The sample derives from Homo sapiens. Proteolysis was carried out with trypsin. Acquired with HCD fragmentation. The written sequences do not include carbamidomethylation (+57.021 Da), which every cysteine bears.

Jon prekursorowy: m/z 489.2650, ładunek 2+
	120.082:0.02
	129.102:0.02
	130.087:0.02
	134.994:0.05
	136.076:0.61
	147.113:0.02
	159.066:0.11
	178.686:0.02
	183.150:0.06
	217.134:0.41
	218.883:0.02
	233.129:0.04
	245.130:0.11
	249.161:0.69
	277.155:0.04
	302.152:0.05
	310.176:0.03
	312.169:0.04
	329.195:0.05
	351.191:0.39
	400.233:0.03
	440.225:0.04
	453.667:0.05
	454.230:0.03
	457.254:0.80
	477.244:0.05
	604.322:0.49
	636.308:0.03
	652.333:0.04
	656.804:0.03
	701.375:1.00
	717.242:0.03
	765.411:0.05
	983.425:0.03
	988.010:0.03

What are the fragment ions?
329.195 -> y3, 400.233 -> y4, 457.254 -> y5, 604.322 -> y6, 701.375 -> y7, 351.191 -> y7 2+, 277.155 -> b2, 312.169 -> y3-NH3, 440.225 -> y5-NH3, 249.161 -> a2, 217.134 -> int. PF-CO, 245.130 -> int. PF, 302.152 -> int. PFG, 120.082 -> immonium F, 136.076 -> immonium Y

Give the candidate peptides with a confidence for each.
- YIPFGAGPR (prob. 98%)

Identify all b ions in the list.
b2.

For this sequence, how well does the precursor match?
The calculated m/z is 489.2638, so the error is +2.4 ppm.

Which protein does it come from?
Cytochrome P450 3A43 (CYP3A43, Q9HB55), residues 432 to 440 (shared; other genes: 2).